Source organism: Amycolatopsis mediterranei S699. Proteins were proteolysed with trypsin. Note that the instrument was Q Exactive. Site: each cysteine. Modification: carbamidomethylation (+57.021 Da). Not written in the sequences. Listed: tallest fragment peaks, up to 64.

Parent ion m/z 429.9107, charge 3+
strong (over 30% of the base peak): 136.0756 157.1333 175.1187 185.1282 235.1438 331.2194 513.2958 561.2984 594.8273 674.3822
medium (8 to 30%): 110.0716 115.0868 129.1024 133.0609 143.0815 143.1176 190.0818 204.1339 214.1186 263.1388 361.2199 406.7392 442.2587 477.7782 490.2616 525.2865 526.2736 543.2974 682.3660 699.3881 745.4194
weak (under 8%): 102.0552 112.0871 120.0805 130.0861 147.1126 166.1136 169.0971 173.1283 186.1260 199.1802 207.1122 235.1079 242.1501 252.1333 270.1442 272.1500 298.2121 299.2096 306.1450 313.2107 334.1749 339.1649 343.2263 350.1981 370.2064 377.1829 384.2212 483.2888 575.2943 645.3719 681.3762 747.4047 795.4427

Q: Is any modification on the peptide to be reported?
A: No, none.

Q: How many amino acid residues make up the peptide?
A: It contains 12 residues.

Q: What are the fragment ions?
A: 175.1187 y1, 331.2194 y2, 166.1136 y2++, 543.2974 y4, 272.1500 y4++, 699.3881 y6, 350.1981 y6++, 406.7392 y7++, 442.2587 y8++, 477.7782 y9++, 513.2958 y10++, 594.8273 y11++, 263.1388 b2, 334.1749 b3, 745.4194 b8, 313.2107 y2-H2O, 525.2865 y4-H2O, 526.2736 y4-NH3, 681.3762 y6-H2O, 682.3660 y6-NH3, 795.4427 y7-NH3, 235.1438 a2, 115.0868 AA-CO internal, 143.0815 AA internal, 157.1333 AI-CO internal, 185.1282 AI internal, 207.1122 YA-CO internal, 214.1186 AAA internal, 235.1079 YA internal, 242.1501 AIG internal, 306.1450 YAA internal, 377.1829 YAAA internal, 112.0871 imm. R-NH3, 136.0756 imm. Y

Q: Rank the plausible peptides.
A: VYAAAIGVPDRR
Certainty: very high, 99%